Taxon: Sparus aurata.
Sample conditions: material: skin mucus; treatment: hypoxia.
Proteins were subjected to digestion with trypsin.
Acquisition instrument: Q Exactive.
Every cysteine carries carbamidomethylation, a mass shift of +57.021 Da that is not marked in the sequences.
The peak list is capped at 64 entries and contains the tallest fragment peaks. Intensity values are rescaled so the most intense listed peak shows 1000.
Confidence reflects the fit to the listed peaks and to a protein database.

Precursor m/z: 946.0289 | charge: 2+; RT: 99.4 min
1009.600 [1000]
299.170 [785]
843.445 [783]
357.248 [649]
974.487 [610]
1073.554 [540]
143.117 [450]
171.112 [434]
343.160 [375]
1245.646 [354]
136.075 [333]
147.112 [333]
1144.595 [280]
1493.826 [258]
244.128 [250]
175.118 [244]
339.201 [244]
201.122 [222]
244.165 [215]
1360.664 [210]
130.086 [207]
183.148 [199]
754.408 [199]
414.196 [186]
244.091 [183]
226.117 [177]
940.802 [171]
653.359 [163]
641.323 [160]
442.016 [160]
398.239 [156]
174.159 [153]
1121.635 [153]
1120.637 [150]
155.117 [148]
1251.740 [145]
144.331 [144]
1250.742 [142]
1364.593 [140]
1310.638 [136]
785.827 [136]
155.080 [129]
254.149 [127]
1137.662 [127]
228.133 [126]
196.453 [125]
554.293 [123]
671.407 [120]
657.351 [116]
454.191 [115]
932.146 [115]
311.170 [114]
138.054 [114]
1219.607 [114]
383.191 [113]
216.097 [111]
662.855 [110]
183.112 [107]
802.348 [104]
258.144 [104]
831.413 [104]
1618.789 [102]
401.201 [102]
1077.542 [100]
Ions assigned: 130.086 [y1-NH3], 143.117 [a2], 147.112 [y1], 171.112 [b2], 216.097 [SGA internal], 228.133 [GAV internal], 299.170 [b3], 339.201 [LQP internal], 343.160 [QVD internal], 357.248 [y3], 398.239 [b4], 554.293 [PLQSGA internal], 641.323 [b6], 671.407 [y7], 754.408 [b7], 1009.600 [y10], 1120.637 [y11-NH3], 1121.635 [y11-NH3+i], 1137.662 [y11], 1250.742 [y12], 1251.740 [y12+i], 1493.826 [y14]
Top candidate: AVQVDQLQPLQSGAVPIK (prob. 90%)
Chemical formula: C84H143N23O26
Monoisotopic mass: 1890.0575 Da
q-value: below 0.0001
Source protein: Unc-13 homolog D (C. elegans) (UNC13D, A0A671XEY0)
Position in protein: 625-642
Organism: Sparus aurata
Observed mass: 1890.043 Da
Stretches of unproven order: A1-V2, D5-Q6, P9-Q11, S12-V15, P16-I17